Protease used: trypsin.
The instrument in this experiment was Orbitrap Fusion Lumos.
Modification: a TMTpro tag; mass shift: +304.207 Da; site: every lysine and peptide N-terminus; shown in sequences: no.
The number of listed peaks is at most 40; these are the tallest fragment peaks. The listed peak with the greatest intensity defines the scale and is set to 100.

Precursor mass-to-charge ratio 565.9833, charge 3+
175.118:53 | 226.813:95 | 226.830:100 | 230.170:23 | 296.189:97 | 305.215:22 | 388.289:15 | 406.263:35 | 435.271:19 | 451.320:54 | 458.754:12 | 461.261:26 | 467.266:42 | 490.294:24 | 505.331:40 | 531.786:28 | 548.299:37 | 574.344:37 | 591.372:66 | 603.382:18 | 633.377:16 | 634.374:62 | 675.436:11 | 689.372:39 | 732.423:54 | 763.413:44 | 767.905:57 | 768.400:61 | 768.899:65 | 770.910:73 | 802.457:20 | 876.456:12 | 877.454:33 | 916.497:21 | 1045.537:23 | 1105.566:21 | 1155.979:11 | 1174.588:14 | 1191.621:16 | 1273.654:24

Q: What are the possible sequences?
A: TVEENLDLFRR [99%]

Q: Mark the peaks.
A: 175.118 y1 | 296.189 y4²⁺ | 305.215 tag ion | 406.263 b1 | 458.754 y7-NH3²⁺ | 461.261 y3-NH3 | 467.266 y7²⁺ | 505.331 b2 | 531.786 y8²⁺ | 574.344 y4-NH3 | 591.372 y4 | 634.374 b3 | 689.372 y5-NH3 | 763.413 b4 | 802.457 y6-NH3 | 877.454 b5 | 916.497 y7-NH3 | 1045.537 y8-NH3 | 1105.566 b7 | 1174.588 y9-NH3 | 1191.621 y9 | 1273.654 y10-NH3

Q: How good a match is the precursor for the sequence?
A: The computed m/z is 565.9832; the error is therefore +0.3 ppm.

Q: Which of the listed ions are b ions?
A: b1, b2, b3, b4, b5 and b7.

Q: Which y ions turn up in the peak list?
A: y1, y4, y7, y8 and y9.